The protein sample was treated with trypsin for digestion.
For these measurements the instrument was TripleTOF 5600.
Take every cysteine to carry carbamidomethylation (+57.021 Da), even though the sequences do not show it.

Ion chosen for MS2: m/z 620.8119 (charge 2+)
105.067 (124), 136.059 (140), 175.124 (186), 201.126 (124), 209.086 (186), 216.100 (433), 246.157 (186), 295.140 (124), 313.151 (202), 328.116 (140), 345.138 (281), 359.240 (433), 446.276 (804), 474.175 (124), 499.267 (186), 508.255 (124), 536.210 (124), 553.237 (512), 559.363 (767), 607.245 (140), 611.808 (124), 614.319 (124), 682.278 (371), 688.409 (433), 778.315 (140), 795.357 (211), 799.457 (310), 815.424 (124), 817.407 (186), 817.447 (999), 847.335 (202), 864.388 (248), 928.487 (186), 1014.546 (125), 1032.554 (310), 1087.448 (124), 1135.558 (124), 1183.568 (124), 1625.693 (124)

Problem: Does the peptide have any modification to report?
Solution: Yes, it bears cyclisation to pyroglutamate on the N-terminus.

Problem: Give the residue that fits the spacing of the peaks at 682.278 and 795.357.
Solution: Here the gap is 113.079, a match for leucine or isoleucine (L/I) with its residue mass of 113.084.

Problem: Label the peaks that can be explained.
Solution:
175.12 → y1
201.13 → internal-LS
216.10 → internal-SQ
246.16 → y2
295.14 → internal-PSQ-H2O
313.15 → internal-PSQ
359.24 → y3
446.28 → y4
508.26 → y9-NH3++
536.21 → b5-NH3
553.24 → b5
559.36 → y5
611.81 → prec-H2O++
682.28 → b6
688.41 → y6
778.32 → b7-NH3
795.36 → b7
817.45 → y7
864.39 → b8-H2O
928.49 → y8-NH3
1014.55 → y9-H2O
1032.55 → y9

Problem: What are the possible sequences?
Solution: (-17.03)-QPSQEELSIAR
Confidence: high, 99%
Also possible: none close

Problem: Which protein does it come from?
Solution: NAD(P)H dehydrogenase (quinone) (Z1423/Z1504, Q8X4B4), residues 173 to 183; it is shared, with other genes numbering 1.

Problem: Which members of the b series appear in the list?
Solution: b5, b6 and b7.